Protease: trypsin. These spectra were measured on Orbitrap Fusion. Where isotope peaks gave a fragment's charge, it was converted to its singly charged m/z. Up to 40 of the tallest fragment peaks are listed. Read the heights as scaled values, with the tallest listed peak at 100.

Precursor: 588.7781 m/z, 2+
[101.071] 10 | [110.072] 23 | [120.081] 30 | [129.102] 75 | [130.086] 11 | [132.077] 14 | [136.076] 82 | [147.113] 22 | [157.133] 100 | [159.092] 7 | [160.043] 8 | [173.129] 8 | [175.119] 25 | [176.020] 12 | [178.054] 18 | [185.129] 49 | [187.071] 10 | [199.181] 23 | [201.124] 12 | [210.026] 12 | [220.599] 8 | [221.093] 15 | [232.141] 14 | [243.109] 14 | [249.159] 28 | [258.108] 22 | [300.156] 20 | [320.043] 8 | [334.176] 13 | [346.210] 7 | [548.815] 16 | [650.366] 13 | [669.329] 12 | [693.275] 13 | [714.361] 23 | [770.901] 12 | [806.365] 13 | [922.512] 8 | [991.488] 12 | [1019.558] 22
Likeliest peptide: ADALLWC(+57.02)N(+0.98)GR
Confidence: probable, 85%
Other possibilities: -
PTMs: carbamidomethylation on C7 and deamidation on N8
Monoisotopic mass: 1175.5393 Da
Bond coverage: 6 of 9
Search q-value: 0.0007
Peak assignments:
175.12  y1
232.14  y2
693.28  y5
806.37  y6
187.07  b2
258.11  b3
159.09  W immonium